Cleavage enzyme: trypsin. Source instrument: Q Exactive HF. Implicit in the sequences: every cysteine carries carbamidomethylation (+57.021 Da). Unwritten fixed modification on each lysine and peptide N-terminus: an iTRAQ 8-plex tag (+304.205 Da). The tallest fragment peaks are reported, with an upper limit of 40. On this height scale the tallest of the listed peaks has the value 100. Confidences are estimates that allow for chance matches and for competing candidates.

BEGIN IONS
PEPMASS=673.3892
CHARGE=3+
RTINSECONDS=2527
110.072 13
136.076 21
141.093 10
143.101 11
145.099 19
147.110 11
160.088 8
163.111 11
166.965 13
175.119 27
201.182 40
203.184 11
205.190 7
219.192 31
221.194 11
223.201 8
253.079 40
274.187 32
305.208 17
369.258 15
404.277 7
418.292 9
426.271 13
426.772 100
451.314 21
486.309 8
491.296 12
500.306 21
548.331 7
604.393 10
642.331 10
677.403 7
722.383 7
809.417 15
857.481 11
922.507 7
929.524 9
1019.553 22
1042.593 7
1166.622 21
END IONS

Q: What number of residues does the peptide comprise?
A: Length: 12 residues.

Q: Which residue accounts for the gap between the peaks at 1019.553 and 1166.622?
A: The residue mass of phenylalanine (F) is 147.068, which matches the gap of 147.069.

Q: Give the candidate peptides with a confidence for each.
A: KDFPLSGYVEVR
Certainty: almost certain

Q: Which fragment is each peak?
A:
Y immonium: 136.076
y1: 175.119
y2: 274.187
b1++: 369.258
b2++: 426.772
b3++: 500.306
b7++: 677.403
y6: 722.383
y7: 809.417
y8: 922.507
y9: 1019.553
y10: 1166.622

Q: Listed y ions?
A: y1, y2, y6, y7, y8, y9 and y10.

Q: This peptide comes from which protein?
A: NADH dehydrogenase [ubiquinone] iron-sulfur protein 3, mitochondrial (C7M84_020012, A0A3R7MHW7), residues 217 to 228 (other genes whose proteins hold it: 1).

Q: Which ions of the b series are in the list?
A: b1, b2, b3 and b7.

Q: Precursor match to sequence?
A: Taking 673.3892 as the calculated m/z, the error equals 0.0 ppm.